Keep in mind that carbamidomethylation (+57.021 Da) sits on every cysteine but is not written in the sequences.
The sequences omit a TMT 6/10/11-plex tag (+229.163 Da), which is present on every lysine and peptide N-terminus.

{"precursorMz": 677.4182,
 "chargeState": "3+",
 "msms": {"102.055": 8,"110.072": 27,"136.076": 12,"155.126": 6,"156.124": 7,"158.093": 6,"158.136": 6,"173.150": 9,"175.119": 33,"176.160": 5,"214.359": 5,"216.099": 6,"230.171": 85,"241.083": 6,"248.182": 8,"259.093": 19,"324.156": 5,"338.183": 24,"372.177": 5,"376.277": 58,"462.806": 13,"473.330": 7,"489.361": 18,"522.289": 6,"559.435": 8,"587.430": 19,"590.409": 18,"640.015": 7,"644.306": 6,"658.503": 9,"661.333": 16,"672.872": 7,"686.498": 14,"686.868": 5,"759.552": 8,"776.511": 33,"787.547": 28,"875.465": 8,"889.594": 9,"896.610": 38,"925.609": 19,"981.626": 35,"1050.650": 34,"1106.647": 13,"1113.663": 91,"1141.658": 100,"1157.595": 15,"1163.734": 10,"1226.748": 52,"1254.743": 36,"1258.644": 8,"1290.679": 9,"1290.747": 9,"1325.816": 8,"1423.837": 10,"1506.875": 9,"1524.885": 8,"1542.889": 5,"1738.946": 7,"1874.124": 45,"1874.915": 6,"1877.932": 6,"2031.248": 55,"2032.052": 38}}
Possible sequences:
  KVTHGCIVSTIK 99%
Modified residues: only the fixed ones | Error: +0.1 ppm | Intensity explained: 56% | Backbone bonds with an ion: 10 of 11 | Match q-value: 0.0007 | Measured neutral mass: 2029.233 Da | Order not shown by the fragments: V8-S9
Assignments: 1141.658 is b(6), 1113.663 is a(6), 230.171 is whole tag, 376.277 is y(1), 1226.748 is a(7), 1254.743 is b(7), 981.626 is b(5), 776.511 is y(5), 787.547 is b(3), 110.072 is Imm-H, 338.183 is VTH internal, 587.430 is b(1), 590.409 is y(3), 489.361 is y(2), 686.498 is b(2), 1106.647 is y(8), 462.806 is b(4)^2, 658.503 is a(2), 889.594 is y(6), 759.552 is a(3), 559.435 is a(1)

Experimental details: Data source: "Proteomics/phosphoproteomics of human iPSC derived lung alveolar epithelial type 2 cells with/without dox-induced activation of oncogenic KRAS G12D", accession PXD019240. The sample was prepared from Homo sapiens. Conditions of this sample: strain: iPSC line with NKX2-1 GFP and SFTPC tdTomato reporters; material: iPSC-derived alveolar epithelial type 2 cells; genotype: doxycycline-inducible KRAS G12D in AAVS1; extract: whole proteome; tmt mix: doxycycline vs vehicle. The digest was prepared with trypsin. Instrument for these spectra: Q Exactive HF-X. These are deconvoluted peaks, so an ion of higher charge, the precursor included, can appear at its 1+ m/z.